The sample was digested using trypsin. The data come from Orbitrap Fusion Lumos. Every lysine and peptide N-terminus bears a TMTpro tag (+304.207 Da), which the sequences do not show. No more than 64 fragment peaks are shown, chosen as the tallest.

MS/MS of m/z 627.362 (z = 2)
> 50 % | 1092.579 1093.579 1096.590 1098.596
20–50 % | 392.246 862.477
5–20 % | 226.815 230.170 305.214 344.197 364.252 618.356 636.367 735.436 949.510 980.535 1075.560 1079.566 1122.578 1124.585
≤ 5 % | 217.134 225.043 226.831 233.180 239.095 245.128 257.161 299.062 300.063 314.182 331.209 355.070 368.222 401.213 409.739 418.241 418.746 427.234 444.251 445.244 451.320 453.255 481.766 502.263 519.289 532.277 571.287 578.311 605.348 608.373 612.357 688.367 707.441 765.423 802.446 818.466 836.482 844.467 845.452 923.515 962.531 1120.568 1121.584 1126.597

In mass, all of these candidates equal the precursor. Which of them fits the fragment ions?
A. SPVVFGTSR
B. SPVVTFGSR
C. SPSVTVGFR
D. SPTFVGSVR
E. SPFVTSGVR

Candidate E. Matched b and y ions stand at 3 for A, 3 for B, 3 for C, 6 for D and 12 for E.

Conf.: 99%
Fragment annotation: 257.161 [y2-NH3], 305.214 [cleaved tag], 314.182 [y3-NH3], 331.209 [y3], 344.197 [internal PFV], 364.252 [a1], 392.246 [b1], 401.213 [y4-NH3], 418.241 [y4], 445.244 [internal PFVT], 502.263 [y5-NH3], 519.289 [y5], 532.277 [internal PFVTS], 608.373 [a3], 618.356 [y6], 636.367 [b3], 707.441 [a4], 735.436 [b4], 765.423 [y7], 818.466 [b5-H2O], 836.482 [b5], 844.467 [y8-H2O], 845.452 [y8-NH3], 862.477 [y8], 923.515 [b6], 962.531 [b7-H2O], 980.535 [b7]